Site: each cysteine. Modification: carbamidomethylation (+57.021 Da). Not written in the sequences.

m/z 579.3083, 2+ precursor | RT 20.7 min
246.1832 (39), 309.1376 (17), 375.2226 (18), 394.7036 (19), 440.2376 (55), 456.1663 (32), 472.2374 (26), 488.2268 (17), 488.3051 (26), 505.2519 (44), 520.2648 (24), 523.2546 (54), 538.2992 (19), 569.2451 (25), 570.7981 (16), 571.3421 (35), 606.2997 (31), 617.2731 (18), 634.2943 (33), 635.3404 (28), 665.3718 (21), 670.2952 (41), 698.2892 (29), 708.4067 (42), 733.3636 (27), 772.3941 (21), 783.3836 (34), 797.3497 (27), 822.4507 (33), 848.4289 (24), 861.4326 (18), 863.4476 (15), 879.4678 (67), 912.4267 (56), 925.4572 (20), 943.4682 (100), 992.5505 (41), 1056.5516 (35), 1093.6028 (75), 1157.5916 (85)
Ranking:
1) TLGNHM[Oxidation]IEVK (confidence 0.99)
Mods: oxidation on M6; Formula: C49H84N14O16S; Bonds covered: 7 of 9; Precursor neutral mass: 1156.602 Da; Specificity: one end was not made by the enzyme
Peaks accounted for: y2 (246.1832) | y3 (375.2226) | y8-CH4SO^2 (440.2376) | int(GNHM[Oxidation]) (456.1663) | y8^2 (472.2374) | y4 (488.3051) | b5-H2O (505.2519) | y9-NH3^2 (520.2648) | b5 (523.2546) | precursor-NH3^2 (570.7981) | y5-CH4SO (571.3421) | b6-CH4SO (606.2997) | y5 (635.3404) | b6 (670.2952) | y6-CH4SO (708.4067) | y6 (772.3941) | b7 (783.3836) | y7-CH4SO (822.4507) | b8-CH4SO (848.4289) | y8-CH4SO (879.4678) | b8 (912.4267) | y8-H2O (925.4572) | y8 (943.4682) | y9-CH4SO (992.5505) | y9 (1056.5516) | precursor (1157.5916)

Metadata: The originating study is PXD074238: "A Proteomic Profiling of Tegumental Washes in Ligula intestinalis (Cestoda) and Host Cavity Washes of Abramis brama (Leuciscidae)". Experimental condition: extract: PBS wash with protease inhibitors. The peptides result from digestion with trypsin. The peptides were measured on timsTOF Pro.